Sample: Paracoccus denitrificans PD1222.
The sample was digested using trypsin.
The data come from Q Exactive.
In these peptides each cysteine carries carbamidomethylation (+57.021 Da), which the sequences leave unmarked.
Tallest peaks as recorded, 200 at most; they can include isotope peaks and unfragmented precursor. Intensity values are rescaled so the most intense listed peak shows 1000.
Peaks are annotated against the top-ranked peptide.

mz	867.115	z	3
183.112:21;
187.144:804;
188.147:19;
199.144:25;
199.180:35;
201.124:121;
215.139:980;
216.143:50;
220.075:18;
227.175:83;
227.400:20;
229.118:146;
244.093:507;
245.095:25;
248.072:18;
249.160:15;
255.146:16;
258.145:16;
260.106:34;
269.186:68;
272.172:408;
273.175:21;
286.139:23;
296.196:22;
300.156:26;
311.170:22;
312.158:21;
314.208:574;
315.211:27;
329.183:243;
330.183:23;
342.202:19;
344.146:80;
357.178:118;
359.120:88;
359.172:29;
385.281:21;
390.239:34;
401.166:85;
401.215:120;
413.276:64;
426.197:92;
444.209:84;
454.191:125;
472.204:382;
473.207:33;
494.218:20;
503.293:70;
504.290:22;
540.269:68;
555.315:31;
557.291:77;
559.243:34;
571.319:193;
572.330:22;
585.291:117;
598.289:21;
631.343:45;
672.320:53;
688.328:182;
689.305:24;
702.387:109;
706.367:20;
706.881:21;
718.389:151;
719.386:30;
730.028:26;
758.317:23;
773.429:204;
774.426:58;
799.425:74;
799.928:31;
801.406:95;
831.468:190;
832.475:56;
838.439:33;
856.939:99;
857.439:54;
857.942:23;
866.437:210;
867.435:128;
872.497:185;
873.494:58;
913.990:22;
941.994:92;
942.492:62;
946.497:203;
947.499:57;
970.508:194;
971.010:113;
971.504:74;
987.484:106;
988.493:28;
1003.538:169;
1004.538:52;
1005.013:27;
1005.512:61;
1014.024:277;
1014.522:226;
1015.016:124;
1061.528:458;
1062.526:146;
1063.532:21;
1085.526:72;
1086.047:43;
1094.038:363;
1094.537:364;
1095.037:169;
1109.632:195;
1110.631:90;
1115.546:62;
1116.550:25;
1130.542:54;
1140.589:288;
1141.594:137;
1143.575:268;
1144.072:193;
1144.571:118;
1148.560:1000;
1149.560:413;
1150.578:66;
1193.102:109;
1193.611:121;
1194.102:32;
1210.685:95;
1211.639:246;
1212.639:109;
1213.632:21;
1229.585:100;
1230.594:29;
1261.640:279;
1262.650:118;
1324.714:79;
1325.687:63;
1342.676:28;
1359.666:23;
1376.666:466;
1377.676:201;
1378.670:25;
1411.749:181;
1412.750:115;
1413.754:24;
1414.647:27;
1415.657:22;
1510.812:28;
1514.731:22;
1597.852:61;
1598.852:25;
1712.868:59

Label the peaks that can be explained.
183.112: internal SL-H2O; 187.144: a2+; 188.147: a2+ 13C; 199.144: internal VV; 201.124: internal SL; 215.139: b2+; 216.143: b2+ 13C; 220.075: internal CS-CO; 229.118: internal LD; 248.072: internal CS; 260.106: internal VC; 286.139: internal GLD; 296.196: b3-H2O+; 314.208: b3+; 315.211: b3+ 13C; 329.183: internal GGLT; 330.183: internal GGLT 13C; 359.172: internal VVC; 385.281: a4+; 413.276: b4+; 503.293: y5+; 631.343: y6+; 702.387: y7+; 706.367: y14++; 773.429: y8+; 774.426: y8+ 13C; 799.425: y16++; 799.928: y16++ 13C; 856.939: y17++; 857.439: y17++ 13C; 857.942: y17++ 13C2; 872.497: y9+; 873.494: y9+ 13C; 941.994: y19++; 942.492: y19++ 13C; 970.508: y20++; 971.010: y20++ 13C; 971.504: y20++ 13C2; 1003.538: y10+; 1004.538: y10+ 13C; 1005.013: y21-H2O++; 1005.512: y21-NH3++; 1014.024: y21++; 1014.522: y21++ 13C; 1015.016: y21++ 13C2; 1085.526: y22-NH3++; 1094.038: y22++; 1094.537: y22++ 13C; 1095.037: y22++ 13C2; 1140.589: y11+; 1141.594: y11+ 13C; 1143.575: y23++; 1144.072: y23++ 13C; 1144.571: y23++ 13C2; 1193.102: y24++; 1193.611: y24++ 13C; 1211.639: y12+; 1212.639: y12+ 13C; 1213.632: y12+ 13C2; 1324.714: y13+; 1411.749: y14+; 1412.750: y14+ 13C; 1413.754: y14+ 13C2; 1510.812: y15+; 1597.852: y16+; 1598.852: y16+ 13C; 1712.868: y17+

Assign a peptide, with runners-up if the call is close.
TIVVCSGGLDSVSLAHMVAAQGGLTR
Est. probability: 0.99
Other contenders: nothing close
Probably co-isolated: AGDIDLSDDIFGLEPR (2+), giving 244.093: b3+; 272.172: y2+; 357.178: b4+; 401.215: y3+; 472.204: b5+; 571.319: y5+; 585.291: b6+; 672.320: b7+; 718.389: y6+; 831.468: y7+; 946.497: y8+; 1061.528: y9+; 1148.560: y10+; 1261.640: y11+; 1376.666: y12+